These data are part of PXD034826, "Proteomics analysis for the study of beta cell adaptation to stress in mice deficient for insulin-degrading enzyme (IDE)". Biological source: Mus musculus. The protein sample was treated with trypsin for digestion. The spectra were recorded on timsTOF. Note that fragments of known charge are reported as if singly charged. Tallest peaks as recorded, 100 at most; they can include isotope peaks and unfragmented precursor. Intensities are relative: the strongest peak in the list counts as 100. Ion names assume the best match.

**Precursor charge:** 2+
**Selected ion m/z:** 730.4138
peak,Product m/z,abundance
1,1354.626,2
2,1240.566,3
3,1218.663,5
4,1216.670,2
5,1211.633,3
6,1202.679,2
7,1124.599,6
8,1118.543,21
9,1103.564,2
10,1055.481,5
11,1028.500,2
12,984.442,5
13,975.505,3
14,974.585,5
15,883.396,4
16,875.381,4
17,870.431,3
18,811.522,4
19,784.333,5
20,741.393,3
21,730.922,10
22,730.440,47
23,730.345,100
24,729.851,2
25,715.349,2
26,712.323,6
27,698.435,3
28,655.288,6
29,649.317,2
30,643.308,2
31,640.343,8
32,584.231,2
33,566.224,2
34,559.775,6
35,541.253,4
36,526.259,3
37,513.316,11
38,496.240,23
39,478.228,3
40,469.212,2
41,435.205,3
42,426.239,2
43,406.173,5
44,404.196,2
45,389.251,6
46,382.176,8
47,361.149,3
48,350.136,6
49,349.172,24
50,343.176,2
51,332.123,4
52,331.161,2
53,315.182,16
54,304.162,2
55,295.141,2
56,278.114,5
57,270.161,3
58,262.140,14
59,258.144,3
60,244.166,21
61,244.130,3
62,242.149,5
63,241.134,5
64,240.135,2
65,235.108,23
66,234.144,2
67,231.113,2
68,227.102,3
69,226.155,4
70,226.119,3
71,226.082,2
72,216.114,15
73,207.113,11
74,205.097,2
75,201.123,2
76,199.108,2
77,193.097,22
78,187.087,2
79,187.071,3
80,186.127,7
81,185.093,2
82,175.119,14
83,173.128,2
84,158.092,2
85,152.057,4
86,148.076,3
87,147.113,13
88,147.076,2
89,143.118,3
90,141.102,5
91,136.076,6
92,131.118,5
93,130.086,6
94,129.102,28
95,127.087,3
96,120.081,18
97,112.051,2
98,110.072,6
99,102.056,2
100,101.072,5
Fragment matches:
175.119	y1 +R
513.316	y4 +PIQ
698.435	y5 +K[+57.0215]
811.522	y6 +L
974.585	y7 +Y
1202.679	y9 +DL
258.144	b2 +KE
649.317	b5 +DLY
158.092	y1-NH3
240.135	b2-H2O
101.072	immonium Q
102.056	immonium E
136.076	immonium Y
Plausible peptides:
* KEDLYLK[+57.0215]PIQR	40%
Neutral mass: 1458.813 Da